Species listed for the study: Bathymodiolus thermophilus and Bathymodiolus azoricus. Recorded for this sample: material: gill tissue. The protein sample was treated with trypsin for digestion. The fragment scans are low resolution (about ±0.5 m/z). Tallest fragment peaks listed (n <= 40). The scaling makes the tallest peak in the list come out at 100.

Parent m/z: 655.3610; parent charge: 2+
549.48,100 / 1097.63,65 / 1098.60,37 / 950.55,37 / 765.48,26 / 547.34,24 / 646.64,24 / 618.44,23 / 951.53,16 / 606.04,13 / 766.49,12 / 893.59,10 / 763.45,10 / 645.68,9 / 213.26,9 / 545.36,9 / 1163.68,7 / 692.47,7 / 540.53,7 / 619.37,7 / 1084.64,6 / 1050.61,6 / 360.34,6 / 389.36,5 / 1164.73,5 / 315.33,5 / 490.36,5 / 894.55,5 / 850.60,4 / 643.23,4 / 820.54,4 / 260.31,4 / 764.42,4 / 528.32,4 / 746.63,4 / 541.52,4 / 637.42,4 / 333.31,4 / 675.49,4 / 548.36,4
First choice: VLFGQFAGTEIK - 99%
Molecular formula: C62H96N14O17; Theoretical neutral mass: 1308.7078 Da; Precursor error: -0.3 ppm; Bond coverage: 10 of 11; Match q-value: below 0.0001; Neutral mass: 1308.707 Da
Explained peaks: 213.26 (b2), 260.31 (y2), 360.34 (b3), 490.36 (y4), 528.32 (b5-NH3), 545.36 (b5), 547.34 (y5), 548.36 (y5 isotope), 549.48 (y10^2), 606.04 (y11^2), 618.44 (y6), 619.37 (y6 isotope), 646.64 (parent-H2O^2), 675.49 (b6-NH3), 692.47 (b6), 763.45 (b7), 764.42 (b7 isotope), 765.48 (y7), 766.49 (y7 isotope), 820.54 (b8), 893.59 (y8), 894.55 (y8 isotope), 950.55 (y9), 951.53 (y9 isotope), 1050.61 (b10), 1097.63 (y10), 1098.60 (y10 isotope), 1163.68 (b11), 1164.73 (b11 isotope)